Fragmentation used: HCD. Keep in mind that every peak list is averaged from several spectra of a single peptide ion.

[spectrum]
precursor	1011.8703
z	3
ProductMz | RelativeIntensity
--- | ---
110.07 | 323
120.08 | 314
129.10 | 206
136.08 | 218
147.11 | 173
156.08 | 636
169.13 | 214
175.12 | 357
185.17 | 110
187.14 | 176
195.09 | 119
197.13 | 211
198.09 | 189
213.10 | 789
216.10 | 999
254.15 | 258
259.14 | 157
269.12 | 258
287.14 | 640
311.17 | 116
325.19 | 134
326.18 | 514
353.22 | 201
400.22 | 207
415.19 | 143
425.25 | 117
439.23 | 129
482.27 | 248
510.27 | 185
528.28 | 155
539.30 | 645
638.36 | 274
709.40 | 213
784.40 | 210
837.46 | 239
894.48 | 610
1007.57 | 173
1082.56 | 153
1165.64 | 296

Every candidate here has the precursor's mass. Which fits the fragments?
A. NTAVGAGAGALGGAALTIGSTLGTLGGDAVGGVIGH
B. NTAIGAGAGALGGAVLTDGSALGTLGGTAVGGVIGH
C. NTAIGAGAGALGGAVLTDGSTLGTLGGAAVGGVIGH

C, which is NTAIGAGAGALGGAVLTDGSTLGTLGGAAVGGVIGH.

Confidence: secure, 99%
Identified fragments: imm H (110.07) | y1 (156.08) | y2-H2O (195.09) | b2-H2O (198.09) | y2 (213.10) | b2 (216.10) | a3 (259.14) | b3-H2O (269.12) | b3 (287.14) | y3 (326.18) | b4 (400.22) | y4 (425.25) | b5-H2O (439.23) | y5 (482.27) | b6-H2O (510.27) | b6 (528.28) | y6 (539.30) | y7 (638.36) | y8 (709.40) | b10 (784.40) | y10 (837.46) | y11 (894.48) | y12 (1007.57) | b14 (1082.56) | y14 (1165.64)